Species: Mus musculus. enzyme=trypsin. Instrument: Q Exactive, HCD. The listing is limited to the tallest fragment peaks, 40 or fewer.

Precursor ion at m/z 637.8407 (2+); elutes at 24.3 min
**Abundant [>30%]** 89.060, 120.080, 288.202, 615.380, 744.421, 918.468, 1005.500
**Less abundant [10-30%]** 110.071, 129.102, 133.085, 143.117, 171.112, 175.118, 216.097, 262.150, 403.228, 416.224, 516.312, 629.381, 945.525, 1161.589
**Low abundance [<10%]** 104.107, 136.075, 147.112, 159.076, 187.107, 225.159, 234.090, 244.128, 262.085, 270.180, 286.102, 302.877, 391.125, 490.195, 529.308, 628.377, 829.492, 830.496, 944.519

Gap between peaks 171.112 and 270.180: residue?
The distance between the peaks is 99.068, which fits the residue mass of valine (V), 99.068.

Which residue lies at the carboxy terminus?
It is arginine (R).

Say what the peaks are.
y1	175.118
y2	288.202
y3	403.228
y4	516.312
y5	615.380
y6	744.421
y7	918.468
y8	1005.500
y10	1161.589
b2	171.112
b3	270.180
a2	143.117
int(VS)	187.107
int(SC(pam)-CO)	234.090
int(GVS)	244.128
int(SC(pam))	262.085
int(SC(pam)E)	391.125
int(VSC(pam)E)	490.195

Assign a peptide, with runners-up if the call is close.
LGVSC(pam)EVIDLR 90%

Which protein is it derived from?
2-oxoisovalerate dehydrogenase subunit beta, mitochondrial (Bckdhb, Q6P3A8), residues 293 to 303.

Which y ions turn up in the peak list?
y1, y2, y3, y4, y5, y6, y7, y8 and y10.

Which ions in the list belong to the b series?
b2 and b3.

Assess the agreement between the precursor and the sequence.
The calculated m/z is 637.8423, so the error is -2.5 ppm.